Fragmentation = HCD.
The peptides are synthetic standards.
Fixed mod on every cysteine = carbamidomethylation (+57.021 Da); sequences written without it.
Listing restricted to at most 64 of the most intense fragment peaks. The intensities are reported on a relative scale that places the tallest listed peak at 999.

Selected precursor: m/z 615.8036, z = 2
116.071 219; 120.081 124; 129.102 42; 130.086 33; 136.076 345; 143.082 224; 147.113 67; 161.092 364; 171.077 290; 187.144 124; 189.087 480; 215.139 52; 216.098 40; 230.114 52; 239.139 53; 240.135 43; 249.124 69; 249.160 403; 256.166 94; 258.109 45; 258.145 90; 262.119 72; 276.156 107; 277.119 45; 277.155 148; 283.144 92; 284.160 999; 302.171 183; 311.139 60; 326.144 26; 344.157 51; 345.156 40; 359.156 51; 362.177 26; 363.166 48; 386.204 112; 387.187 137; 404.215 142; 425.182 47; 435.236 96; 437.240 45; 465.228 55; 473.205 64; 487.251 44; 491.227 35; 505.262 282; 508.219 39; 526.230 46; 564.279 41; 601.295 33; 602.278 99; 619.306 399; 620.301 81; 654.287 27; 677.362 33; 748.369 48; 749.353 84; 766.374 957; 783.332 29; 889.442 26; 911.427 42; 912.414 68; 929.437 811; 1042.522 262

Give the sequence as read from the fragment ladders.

At charge 2+, a precursor m/z of 615.8036 gives a neutral mass of 1229.593 Da.

From the C-terminus, the y series, with water plus one proton (19.018) as its origin:
y1 147.113: +128.095 = K
y2 276.156: +129.043 = E
y3 404.215: +128.059 = Q
y4 505.262: +101.047 = T
y5 619.306: +114.044 = N
y6 766.374: +147.068 = F
y7 929.437: +163.063 = Y
y8 1042.522: +113.085 = L/I
Delta (MH+ - last y): 188.08 = a mass that would fit G + M, or S + T

Stepping through the b ions from the N-terminus, beginning from a proton (1.007):
b2 189.087: +188.080 = a mass that would fit G + M, or S + T
b3 302.171: +113.084 = L/I

Partial sequence: [188.080 Da]LYFNTQEK. Each L may be isoleucine.

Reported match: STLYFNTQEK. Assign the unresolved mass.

ST accounts for the 188.080 gap (calc. 188.080).
Total: 1229.593 Da calculated, 1229.593 Da from the precursor.

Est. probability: 0.99
Ion assignments: y1 147.11, y2 276.16, y3 404.22, y4 505.26, y5 619.31, y6 766.37, y7 929.44, y8 1042.52, b2 189.09, b3 302.17, y1-H2O 129.10, y1-NH3 130.09, y2-H2O 258.15, y3-H2O 386.20, y3-NH3 387.19, y4-H2O 487.25, y5-H2O 601.30, y5-NH3 602.28, y6-H2O 748.37, y6-NH3 749.35, y7-H2O 911.43, y7-NH3 912.41, b2-H2O 171.08, b3-H2O 284.16, a2 161.09, int TL-CO 187.14, int TL 215.14, int NT 216.10, int TQ 230.11, int LY-CO 249.16, int QE 258.11, int FN 262.12, int LY 277.16, int YF-CO 283.14, int YF 311.14, int NTQ-H2O 326.14, int NTQ 344.16, int FNT-H2O 345.16, int TQE 359.16, int FNT 363.17, int YFN 425.18, int FNTQ 491.23, int YFNT 526.23, Imm-F 120.08, Imm-Y 136.08